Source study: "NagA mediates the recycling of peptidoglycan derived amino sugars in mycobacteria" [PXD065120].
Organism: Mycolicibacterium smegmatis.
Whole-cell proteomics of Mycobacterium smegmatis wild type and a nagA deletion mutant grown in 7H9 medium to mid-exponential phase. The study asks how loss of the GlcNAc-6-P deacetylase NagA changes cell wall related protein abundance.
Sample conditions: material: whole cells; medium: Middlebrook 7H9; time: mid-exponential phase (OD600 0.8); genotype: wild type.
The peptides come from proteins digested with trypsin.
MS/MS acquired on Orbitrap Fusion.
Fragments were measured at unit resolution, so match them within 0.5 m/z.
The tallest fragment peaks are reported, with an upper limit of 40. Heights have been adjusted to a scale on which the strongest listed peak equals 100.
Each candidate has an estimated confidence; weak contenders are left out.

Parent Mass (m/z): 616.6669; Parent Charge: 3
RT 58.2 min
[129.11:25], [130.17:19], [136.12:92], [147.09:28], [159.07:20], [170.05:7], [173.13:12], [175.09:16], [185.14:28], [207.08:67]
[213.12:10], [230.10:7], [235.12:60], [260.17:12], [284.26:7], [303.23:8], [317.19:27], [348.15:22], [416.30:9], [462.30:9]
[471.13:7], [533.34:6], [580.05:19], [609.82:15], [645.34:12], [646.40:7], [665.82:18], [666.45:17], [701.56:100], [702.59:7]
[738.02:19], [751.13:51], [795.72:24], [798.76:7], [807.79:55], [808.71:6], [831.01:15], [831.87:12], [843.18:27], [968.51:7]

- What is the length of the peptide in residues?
  Residues: 18.

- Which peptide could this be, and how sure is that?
  - YALVAGDRDIEAGTVGLK, 0.99

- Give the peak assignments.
  y1-H2O at 129.11; immonium Y at 136.12; y1 at 147.09; y3(2+) at 159.07; a2 at 207.08; b2 at 235.12; y2 at 260.17; y3 at 317.19; b3 at 348.15; y4 at 416.30; y11(2+) at 580.05; y7 at 645.34; y13(2+) at 665.82; b13(2+) at 666.45; y14(2+) at 701.56; y15(2+) at 751.13; y16(2+) at 807.79; y17(2+) at 843.18

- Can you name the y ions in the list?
  y1, y2, y3, y4, y7, y11, y13, y14, y15, y16 and y17.